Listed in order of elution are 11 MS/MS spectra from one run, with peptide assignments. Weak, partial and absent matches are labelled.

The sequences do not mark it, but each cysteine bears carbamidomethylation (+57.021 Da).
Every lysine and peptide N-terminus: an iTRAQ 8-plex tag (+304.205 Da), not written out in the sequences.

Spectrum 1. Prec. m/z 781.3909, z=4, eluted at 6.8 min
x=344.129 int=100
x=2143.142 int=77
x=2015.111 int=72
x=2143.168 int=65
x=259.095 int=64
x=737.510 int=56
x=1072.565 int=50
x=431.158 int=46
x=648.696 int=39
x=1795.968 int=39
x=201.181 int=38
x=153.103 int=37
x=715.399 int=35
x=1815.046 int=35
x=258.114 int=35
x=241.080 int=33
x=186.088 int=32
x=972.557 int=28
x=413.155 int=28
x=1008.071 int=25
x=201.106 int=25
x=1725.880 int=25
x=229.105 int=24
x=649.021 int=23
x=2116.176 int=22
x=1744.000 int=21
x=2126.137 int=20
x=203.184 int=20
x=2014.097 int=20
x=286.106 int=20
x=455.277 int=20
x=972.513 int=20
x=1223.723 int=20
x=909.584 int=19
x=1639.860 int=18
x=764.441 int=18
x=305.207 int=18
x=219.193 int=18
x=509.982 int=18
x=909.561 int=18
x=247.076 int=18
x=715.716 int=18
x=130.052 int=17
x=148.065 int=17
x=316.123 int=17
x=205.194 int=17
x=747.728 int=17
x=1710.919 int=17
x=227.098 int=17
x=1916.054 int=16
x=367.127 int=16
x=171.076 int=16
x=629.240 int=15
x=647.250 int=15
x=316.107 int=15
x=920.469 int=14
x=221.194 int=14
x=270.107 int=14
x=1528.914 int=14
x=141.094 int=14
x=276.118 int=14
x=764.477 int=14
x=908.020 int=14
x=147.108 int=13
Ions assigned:
  276.118 y2 +QE
  737.510 b1 +K
  909.561 b3 +GD
  455.277 b3^2
  764.477 b6^2 +KAD
  509.982 b6^3
  1744.000 b8 +ES
  1815.046 b9 +A
  908.020 b9^2
  972.557 b10^2 +E
  648.696 b10^3
  2015.111 b11 +A
  1008.071 b11^2
  1072.565 b12^2 +E
  715.399 b12^3
  747.728 b13^3 +P
  130.052 y1-H2O
  259.095 y2-NH3
  2126.137 b12-H2O
  344.129 int PMD
  431.158 int PMDS
Suggested sequence: KGDKADESAEAEPMDSTN[Deamidated]GQE, 45% / KGDKADESAEAEPMDSTNGQE via the M+1 peak, 40%
Taxon: Arachis hypogaea

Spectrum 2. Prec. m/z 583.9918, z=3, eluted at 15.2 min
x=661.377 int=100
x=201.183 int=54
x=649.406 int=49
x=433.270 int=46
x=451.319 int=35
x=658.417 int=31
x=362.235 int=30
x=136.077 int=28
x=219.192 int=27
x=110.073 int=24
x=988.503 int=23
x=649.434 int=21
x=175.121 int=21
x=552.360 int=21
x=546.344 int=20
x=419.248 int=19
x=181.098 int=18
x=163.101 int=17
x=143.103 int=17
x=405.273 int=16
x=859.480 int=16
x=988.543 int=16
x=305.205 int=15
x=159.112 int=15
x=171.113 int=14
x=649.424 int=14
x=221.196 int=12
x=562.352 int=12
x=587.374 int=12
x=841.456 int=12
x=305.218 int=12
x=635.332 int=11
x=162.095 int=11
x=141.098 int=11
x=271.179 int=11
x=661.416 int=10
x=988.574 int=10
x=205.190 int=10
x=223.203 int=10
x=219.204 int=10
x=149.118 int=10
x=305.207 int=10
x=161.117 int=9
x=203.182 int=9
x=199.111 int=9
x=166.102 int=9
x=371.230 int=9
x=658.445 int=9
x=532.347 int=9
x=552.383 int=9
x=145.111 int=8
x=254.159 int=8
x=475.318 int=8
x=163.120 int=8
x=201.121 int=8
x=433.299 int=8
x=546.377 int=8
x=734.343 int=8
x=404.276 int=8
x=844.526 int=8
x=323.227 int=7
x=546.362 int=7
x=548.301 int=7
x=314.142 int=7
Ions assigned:
  175.121 y1 +R
  658.417 y6
  844.526 y8 +SV
  419.248 b1 +N
  548.301 b2 +E
  271.179 y2-NH3
Suggested sequence: NEEGGNSVATVVLR via the M+1 peak, 45% / NEEGGN[Deamidated]SVATVVLR, 5%

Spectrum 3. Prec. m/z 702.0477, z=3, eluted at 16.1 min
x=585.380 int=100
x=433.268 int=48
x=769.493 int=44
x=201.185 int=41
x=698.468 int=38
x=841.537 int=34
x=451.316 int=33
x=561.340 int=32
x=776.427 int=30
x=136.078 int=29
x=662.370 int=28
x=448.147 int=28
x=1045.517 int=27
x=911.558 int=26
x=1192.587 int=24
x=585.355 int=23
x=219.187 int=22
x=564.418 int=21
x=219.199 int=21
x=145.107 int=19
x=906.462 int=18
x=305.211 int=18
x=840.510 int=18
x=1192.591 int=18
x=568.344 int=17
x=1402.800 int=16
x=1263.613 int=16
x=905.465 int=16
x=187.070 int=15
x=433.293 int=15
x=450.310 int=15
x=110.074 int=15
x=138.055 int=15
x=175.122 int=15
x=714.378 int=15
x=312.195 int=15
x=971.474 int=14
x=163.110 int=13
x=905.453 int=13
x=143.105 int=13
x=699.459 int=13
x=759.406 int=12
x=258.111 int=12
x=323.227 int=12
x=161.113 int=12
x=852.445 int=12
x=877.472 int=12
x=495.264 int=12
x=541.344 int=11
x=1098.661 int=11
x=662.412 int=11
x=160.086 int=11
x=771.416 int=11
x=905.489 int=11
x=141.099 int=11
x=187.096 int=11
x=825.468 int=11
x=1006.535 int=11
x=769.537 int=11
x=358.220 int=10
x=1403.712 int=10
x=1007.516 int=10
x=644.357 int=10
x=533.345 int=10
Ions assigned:
  175.122 y1 +R
  585.380 y5
  698.468 y6 +I
  769.493 y7 +A
  911.558 y9 +AA
  433.268 b1 +Q
  561.340 b2 +Q
  662.370 b3 +T
  776.427 b4 +N
  905.465 b5 +E
  1006.535 b6 +T
  1192.587 b8 +GE
  1263.613 b9 +A
  568.344 y5-NH3
  644.357 b3-H2O
  759.406 b4-NH3
  1045.517 b7-H2O
  533.345 a2
  877.472 a5
  258.111 int GEA
  312.195 int PIT
  906.462 b5 iso1
Suggested sequence: QQTNETGEAAAIPITVR via the M+1 peak, 99%
Share of listed intensity explained: 45%
Taxon: Arachis hypogaea

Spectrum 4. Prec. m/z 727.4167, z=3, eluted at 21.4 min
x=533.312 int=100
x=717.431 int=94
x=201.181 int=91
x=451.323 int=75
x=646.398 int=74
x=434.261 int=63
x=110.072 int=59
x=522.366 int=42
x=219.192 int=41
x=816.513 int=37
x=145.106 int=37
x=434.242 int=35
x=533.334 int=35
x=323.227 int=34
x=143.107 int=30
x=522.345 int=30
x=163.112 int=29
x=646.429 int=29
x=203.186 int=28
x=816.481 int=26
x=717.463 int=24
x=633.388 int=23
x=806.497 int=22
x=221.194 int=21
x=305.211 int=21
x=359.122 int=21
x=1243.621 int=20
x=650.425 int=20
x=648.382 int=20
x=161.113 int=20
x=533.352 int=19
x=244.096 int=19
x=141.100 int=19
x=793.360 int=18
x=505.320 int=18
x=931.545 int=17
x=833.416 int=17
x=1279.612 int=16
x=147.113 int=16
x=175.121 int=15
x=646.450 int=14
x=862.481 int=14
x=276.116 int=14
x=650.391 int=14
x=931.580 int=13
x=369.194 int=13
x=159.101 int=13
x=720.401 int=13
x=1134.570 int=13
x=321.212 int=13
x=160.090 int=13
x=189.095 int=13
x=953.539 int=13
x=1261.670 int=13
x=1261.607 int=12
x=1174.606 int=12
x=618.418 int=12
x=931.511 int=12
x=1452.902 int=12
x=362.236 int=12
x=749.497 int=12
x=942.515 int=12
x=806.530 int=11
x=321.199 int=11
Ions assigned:
  451.323 y1 +K
  522.345 y2 +A
  650.425 y3 +Q
  749.497 y4 +V
  806.497 y5 +G
  434.261 b1 +E
  533.334 b2 +V
  646.398 b3 +I
  717.431 b4 +A
  816.513 b5 +V
  931.545 b6 +N[Deamidated]
  1174.606 b8 +QD
  1261.670 b9 +S
  633.388 y3-NH3
  505.320 a2
  618.418 a3
  359.122 int N[Deamidated]QD
Suggested sequence: EVIAVN[Deamidated]QDSLGVQAK, 98%
Mass error: -1.2 ppm
Share of listed intensity explained: 34%

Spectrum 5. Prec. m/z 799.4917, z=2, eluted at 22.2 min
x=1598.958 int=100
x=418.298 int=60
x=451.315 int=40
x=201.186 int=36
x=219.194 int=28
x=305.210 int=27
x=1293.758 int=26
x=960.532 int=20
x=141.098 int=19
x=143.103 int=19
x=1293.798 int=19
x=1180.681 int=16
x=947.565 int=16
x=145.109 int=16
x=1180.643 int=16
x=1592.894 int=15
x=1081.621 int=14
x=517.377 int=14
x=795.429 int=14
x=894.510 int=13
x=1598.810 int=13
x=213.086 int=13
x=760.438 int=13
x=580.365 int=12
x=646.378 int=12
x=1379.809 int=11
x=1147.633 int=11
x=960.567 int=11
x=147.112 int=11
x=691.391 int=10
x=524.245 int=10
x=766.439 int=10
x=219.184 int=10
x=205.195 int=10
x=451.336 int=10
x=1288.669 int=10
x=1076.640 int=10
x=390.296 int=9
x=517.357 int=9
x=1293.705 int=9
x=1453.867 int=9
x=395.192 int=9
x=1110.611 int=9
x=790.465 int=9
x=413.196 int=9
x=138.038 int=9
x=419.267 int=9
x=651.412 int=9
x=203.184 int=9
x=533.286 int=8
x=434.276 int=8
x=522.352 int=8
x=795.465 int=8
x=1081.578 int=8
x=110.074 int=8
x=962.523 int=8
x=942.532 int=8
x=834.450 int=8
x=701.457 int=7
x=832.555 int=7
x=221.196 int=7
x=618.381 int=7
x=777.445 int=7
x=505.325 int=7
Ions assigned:
  451.315 y1 +K
  522.352 y2 +A
  766.439 y4 +N[Deamidated]E
  1081.621 y7 +TTL
  1180.681 y8 +V
  418.298 b1 +I
  517.357 b2 +V
  832.555 b5 +TTL
  947.565 b6 +N[Deamidated]
  1147.633 b8 +EA
  505.325 y2-NH3
  701.457 b4-H2O
  390.296 a1
  790.465 precursor-H2O^2
  305.210 cleaved tag
Suggested sequence: IVTTLN[Deamidated]EAK, 95%
Mass error: +8.8 ppm
Share of listed intensity explained: 27%

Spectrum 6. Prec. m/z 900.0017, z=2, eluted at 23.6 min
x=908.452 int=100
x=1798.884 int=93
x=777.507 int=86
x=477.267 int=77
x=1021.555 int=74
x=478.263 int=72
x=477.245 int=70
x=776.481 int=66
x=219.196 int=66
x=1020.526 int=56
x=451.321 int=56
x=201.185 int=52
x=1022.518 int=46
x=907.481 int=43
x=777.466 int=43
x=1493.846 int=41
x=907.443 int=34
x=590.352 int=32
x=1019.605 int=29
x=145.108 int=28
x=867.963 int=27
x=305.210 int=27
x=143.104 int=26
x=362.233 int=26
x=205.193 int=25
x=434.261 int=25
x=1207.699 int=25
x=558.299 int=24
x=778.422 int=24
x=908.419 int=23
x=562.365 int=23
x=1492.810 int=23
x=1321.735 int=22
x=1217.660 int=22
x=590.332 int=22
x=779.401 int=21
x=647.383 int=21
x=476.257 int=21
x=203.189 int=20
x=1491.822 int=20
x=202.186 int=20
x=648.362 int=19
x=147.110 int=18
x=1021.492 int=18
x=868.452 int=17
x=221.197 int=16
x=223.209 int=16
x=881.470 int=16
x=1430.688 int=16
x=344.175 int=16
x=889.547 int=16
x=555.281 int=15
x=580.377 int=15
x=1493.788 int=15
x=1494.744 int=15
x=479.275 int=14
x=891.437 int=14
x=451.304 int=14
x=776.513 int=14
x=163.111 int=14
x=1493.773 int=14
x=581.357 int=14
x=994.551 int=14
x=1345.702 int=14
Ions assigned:
  451.321 y1 +K
  776.481 y4 +PVE
  362.233 b1 +G
  477.267 b2 +D
  590.352 b3 +L
  778.422 b5 +GM
  907.443 b6 +E
  1020.526 b7 +I
  1345.702 b10 +PVE
  908.452 b6 iso1
Suggested sequence: GDLGMEIPVEK via the M+3 peak, 99%
Share of listed intensity explained: 24%

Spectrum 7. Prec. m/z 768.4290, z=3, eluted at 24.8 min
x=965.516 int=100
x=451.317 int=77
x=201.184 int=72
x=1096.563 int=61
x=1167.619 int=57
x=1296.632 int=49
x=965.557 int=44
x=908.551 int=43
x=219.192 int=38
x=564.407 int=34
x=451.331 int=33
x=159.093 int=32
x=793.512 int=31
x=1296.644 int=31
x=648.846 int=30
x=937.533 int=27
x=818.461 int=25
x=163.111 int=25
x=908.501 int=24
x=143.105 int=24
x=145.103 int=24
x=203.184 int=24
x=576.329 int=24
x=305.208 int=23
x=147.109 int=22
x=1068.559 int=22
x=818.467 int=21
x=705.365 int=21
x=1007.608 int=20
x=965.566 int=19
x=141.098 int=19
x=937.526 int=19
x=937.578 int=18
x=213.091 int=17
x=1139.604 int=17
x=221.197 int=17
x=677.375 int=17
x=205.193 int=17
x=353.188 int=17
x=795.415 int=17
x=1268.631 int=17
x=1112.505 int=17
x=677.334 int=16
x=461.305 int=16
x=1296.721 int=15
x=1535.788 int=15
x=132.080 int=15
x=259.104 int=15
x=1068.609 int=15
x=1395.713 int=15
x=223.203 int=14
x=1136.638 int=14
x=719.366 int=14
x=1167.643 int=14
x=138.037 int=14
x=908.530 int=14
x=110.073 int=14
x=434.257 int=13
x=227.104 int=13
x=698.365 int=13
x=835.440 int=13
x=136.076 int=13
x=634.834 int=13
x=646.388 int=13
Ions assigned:
  451.317 y1 +K
  564.407 y2 +L
  793.512 y4 +TQ
  908.530 y5 +N[Deamidated]
  1007.608 y6 +V
  1136.638 y7 +E
  461.305 b1 +R
  818.467 b4 +DEL
  1096.563 b6 +FM
  1167.619 b7 +A
  1296.644 b8 +E
  1395.713 b9 +V
  698.365 b9^2
  677.375 a3
Suggested sequence: RDELFMAEVN[Deamidated]TQLK, 90%
Mass error: +8.6 ppm
Share of listed intensity explained: 26%
Taxon: Arachis hypogaea

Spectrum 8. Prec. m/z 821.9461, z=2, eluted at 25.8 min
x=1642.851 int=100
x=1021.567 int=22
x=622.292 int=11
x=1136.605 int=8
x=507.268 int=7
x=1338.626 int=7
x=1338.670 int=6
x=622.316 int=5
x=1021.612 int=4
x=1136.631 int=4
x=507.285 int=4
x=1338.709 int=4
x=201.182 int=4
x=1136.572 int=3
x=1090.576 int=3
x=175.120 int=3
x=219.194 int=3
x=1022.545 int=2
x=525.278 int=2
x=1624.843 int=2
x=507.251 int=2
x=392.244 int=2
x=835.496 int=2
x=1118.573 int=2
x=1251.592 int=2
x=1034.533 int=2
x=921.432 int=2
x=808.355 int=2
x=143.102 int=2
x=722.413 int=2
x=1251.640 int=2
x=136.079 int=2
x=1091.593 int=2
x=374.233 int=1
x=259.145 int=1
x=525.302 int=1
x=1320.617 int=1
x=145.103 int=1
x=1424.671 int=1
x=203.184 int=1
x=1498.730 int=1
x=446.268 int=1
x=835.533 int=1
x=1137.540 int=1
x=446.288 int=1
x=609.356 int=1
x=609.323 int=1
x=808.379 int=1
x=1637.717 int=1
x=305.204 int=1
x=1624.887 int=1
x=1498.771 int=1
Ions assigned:
  175.120 y1 +R
  446.268 y4 +GLT
  609.323 y5 +Y
  722.413 y6 +L
  835.496 y7 +I
  1021.567 y9 +GE
  1136.605 y10 +N[Deamidated]
  1251.640 y11 +D
  392.244 b1 +S
  507.268 b2 +D
  622.292 b3 +N[Deamidated]
  808.355 b5 +GE
  921.432 b6 +I
  1034.533 b7 +L
  259.145 y2-NH3
  1118.573 y10-H2O
  1642.851 precursor
  136.079 imm(Y)
Suggested sequence: SDN[Deamidated]GEILYGLTR, 90%
Mass error: +15.8 ppm
Share of listed intensity explained: 68%
Taxon: Arachis hypogaea

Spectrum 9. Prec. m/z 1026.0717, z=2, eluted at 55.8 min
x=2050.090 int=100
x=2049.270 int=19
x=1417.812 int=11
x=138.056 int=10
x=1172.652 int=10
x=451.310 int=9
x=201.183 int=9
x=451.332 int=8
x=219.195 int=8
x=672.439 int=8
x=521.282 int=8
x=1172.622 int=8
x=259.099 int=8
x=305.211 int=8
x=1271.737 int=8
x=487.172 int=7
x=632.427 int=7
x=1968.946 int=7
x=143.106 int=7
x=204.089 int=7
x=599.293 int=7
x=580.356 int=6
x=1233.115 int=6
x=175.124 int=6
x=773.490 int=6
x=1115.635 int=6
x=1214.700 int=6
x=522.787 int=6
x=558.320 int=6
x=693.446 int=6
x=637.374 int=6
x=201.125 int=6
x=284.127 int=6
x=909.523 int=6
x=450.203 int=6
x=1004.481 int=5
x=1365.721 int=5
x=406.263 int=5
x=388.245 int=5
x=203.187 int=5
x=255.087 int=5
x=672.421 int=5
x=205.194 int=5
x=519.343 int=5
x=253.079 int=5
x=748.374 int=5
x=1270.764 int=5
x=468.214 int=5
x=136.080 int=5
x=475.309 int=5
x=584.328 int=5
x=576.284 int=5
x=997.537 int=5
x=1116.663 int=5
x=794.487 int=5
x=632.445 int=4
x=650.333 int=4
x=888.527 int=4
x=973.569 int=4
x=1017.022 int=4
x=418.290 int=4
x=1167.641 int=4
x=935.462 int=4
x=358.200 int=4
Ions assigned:
  672.439 y6
  1115.635 y10
  558.320 y10^2
  1214.700 y11 +V
  406.263 b1 +T
  521.282 b2 +D
  650.333 b3 +E
  935.462 b5 +WV
  1017.022 precursor-NH3^2
  2050.090 precursor
  305.211 cleaved tag
Suggested sequence: TDEWVTNLDLLTGLR via the M+1 peak, 70%

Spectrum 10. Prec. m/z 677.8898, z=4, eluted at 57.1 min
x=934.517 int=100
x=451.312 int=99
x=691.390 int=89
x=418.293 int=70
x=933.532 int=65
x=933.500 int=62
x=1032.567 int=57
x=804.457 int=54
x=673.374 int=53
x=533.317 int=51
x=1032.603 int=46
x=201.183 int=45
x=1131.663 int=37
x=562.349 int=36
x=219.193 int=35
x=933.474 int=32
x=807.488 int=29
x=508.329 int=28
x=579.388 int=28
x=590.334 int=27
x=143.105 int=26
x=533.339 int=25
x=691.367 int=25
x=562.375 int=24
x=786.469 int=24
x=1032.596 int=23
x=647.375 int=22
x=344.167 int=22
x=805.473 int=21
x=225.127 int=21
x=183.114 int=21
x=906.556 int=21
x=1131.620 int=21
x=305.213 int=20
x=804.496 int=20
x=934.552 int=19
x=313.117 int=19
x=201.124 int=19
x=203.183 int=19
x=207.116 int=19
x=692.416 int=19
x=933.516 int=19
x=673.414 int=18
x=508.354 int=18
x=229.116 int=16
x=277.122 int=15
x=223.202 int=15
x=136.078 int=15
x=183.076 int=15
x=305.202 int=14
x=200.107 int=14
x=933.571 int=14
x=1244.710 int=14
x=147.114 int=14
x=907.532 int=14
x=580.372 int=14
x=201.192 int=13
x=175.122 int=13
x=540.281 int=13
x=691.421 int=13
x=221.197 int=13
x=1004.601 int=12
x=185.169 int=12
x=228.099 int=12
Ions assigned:
  451.312 y1 +K
  579.388 y2 +Q
  807.488 y4 +EV
  906.556 y5 +V
  418.293 b1 +L
  533.317 b2 +D
  590.334 b3 +G
  691.390 b4 +T
  933.516 b6 +IE
  1032.596 b7 +V
  1131.663 b8 +V
  673.374 b4-H2O
  786.469 b5-H2O
  562.349 a3
  305.213 cleaved tag
  934.517 b6 iso1
Suggested sequence: LDGTIEVVIAQSTGLVEVQK via the M+1 peak, 80% / LDGTIEVVIAQ[Deamidated]STGLVEVQK, 20%

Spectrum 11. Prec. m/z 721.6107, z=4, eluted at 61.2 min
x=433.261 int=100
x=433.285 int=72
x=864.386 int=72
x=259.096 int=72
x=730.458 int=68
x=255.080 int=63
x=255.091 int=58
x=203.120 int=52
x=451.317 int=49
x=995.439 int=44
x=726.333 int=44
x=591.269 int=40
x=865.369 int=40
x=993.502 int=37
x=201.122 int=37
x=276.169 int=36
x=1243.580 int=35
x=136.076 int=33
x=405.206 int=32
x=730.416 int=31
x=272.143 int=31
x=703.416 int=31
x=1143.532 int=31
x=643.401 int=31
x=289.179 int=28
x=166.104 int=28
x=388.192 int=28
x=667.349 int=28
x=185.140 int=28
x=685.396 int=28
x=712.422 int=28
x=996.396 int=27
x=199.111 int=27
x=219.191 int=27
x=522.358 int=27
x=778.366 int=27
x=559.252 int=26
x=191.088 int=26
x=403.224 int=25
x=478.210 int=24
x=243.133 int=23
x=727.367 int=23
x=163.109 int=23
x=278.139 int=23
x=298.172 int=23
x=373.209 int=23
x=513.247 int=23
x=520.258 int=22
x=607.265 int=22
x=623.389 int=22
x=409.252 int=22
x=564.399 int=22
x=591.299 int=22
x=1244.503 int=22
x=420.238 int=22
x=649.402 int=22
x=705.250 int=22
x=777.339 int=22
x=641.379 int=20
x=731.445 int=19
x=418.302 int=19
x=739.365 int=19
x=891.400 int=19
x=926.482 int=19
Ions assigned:
  276.169 y2 +TR
  405.206 y3 +E
  591.269 y5 +AD
  777.339 y6 +W
  864.386 y7 +S
  995.439 y8 +M
  433.261 b1 +Q
  643.401 b3 +PL
  712.422 b4-H2O
Suggested sequence: QPLSPPTLSDDLATFMSWADETR via the M+1 peak, 90%
Share of listed intensity explained: 19%
Taxon: Arachis hypogaea

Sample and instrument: Sample: Arachis hypogaea. Sample conditions: run type: fraction series; material: shell; extract: high-pH reversed-phase peptide fraction; itraq channels: mixed treatment conditions. Protein cleavage by trypsin. The instrument used was TripleTOF 5600.